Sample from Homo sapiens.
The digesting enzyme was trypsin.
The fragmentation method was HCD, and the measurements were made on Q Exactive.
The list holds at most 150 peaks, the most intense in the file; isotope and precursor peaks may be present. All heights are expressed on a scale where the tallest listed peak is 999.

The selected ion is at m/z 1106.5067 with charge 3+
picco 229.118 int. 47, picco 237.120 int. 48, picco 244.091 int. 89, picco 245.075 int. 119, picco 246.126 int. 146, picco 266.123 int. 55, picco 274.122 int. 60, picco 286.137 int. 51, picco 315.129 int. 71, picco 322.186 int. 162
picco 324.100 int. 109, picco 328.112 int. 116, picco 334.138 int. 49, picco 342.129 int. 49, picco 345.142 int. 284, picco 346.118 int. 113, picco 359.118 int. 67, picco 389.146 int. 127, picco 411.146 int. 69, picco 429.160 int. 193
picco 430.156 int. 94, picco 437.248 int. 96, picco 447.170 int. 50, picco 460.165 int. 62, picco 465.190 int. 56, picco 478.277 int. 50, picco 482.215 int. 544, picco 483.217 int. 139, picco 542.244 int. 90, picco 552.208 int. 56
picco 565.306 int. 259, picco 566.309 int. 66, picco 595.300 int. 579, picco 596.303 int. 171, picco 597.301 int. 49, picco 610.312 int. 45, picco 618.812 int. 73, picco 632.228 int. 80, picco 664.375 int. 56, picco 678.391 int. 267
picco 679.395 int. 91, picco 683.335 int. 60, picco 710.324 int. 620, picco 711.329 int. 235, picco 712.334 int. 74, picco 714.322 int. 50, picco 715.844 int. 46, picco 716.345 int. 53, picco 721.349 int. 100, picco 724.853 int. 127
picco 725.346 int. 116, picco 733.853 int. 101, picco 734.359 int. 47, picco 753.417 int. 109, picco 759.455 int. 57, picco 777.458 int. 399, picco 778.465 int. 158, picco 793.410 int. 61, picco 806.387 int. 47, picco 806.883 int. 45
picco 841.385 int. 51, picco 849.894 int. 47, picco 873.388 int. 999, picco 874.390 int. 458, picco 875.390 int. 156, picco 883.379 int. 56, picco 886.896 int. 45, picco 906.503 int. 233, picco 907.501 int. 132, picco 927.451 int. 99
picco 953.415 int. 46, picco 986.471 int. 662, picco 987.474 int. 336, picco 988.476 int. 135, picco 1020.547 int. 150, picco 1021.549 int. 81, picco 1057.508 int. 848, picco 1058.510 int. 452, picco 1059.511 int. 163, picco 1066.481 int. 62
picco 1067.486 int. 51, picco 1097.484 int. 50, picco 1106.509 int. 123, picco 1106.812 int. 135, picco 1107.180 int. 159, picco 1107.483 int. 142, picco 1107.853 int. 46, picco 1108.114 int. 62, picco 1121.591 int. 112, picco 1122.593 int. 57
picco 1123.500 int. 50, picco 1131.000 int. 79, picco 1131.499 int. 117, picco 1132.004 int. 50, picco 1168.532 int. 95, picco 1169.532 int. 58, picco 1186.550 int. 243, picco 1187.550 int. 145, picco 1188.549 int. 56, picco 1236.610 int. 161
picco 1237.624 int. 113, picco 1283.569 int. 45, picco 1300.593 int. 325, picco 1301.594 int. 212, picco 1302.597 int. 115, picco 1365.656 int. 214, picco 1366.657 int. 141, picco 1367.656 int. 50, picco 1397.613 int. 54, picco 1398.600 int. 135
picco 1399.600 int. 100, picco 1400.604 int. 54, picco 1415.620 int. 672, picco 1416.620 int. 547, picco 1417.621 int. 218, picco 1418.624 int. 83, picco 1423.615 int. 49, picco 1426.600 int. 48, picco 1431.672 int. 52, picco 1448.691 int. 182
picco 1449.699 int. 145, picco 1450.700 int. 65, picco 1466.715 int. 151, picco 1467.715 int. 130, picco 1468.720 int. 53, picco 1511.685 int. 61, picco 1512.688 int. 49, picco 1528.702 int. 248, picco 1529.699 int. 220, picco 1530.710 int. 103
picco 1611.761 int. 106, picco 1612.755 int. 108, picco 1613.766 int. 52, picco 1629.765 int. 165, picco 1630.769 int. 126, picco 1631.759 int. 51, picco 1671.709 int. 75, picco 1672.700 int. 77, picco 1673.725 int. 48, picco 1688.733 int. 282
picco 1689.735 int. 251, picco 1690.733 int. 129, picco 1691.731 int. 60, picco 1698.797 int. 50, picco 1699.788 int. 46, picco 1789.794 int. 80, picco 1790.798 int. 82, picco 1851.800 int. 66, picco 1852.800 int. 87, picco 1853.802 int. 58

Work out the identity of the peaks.
322.186 y2 | 482.215 y3 | 595.300 y4 | 710.324 y5 | 873.388 y6 | 986.471 y7 | 1057.508 y8 | 1186.550 y9 | 1300.593 y10 | 1415.620 y11 | 1528.702 y12 | 1688.733 y13 | 1851.800 y14 | 437.248 b4 | 565.306 b5 | 678.391 b6 | 777.458 b7 | 906.503 b8 | 1020.547 b9 | 1121.591 b10 | 1236.610 b11 | 618.812 b11++ | 1365.656 b12 | 683.335 b12++ | 1466.715 b13 | 733.853 b13++ | 1629.765 b14 | 1789.794 b15 | 1066.481 b18++ | 1131.000 b19++ | 465.190 y3-NH3 | 1168.532 y9-H2O | 1283.569 y10-NH3 | 1397.613 y11-H2O | 1398.600 y11-NH3 | 1511.685 y12-NH3 | 1671.709 y13-NH3 | 759.455 b7-H2O | 1448.691 b13-H2O | 724.853 b13-H2O++ | 1611.761 b14-H2O | 806.387 b14-H2O++ | 886.896 b15-NH3++ | 1106.509 parent+++ | 229.118 internal VE | 244.091 internal EN | 245.075 internal DE | 246.126 internal C[+57.0215]I-CO | 266.123 internal HQ | 274.122 internal C[+57.0215]I | 315.129 internal NEA | 324.100 internal YC[+57.0215] | 359.118 internal DNE | 389.146 internal C[+57.0215]ID | 430.156 internal DNEA | 447.170 internal TDET | 460.165 internal ENTD | 478.277 internal VHQL | 552.208 internal YC[+57.0215]ID | 483.217 y3 iso1 | 566.309 b5 iso1 | 596.303 y4 iso1 | 597.301 y4 iso2 | 679.395 b6 iso1 | 711.329 y5 iso1 | 712.334 y5 iso2 | 734.359 b13++ iso1 | 778.465 b7 iso1 | 806.883 b14-H2O++ iso1 | 874.390 y6 iso1 | 875.390 y6 iso2 | 907.501 b8 iso1 | 987.474 y7 iso1 | 988.476 y7 iso2 | 1021.549 b9 iso1 | 1058.510 y8 iso1 | 1059.511 y8 iso2 | 1122.593 b10 iso1 | 1131.499 b19++ iso1 | 1132.004 b19++ iso2 | 1169.532 y9-H2O iso1 | 1187.550 y9 iso1 | 1188.549 y9 iso2 | 1237.624 b11 iso1 | 1301.594 y10 iso1 | 1302.597 y10 iso2 | 1366.657 b12 iso1 | 1367.656 b12 iso2 | 1399.600 y11-NH3 iso1 | 1400.604 y11-NH3 iso2 | 1416.620 y11 iso1 | 1417.621 y11 iso2 | 1418.624 y11 iso3 | 1449.699 b13-H2O iso1 | 1450.700 b13-H2O iso2 | 1467.715 b13 iso1 | 1468.720 b13 iso2 | 1512.688 y12-NH3 iso1 | 1529.699 y12 iso1 | 1530.710 y12 iso2 | 1612.755 b14-H2O iso1 | 1613.766 b14-H2O iso2 | 1630.769 b14 iso1 | 1631.759 b14 iso2 | 1672.700 y13-NH3 iso1 | 1689.735 y13 iso1 | 1690.733 y13 iso2 | 1691.731 y13 iso3 | 1790.798 b15 iso1 | 1852.800 y14 iso1 | 1853.802 y14 iso2

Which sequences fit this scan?
LSVHQLVENTDETYC[+57.0215]IDNEALYDIC[+57.0215]FR
Match probability: 99%

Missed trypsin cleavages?
None.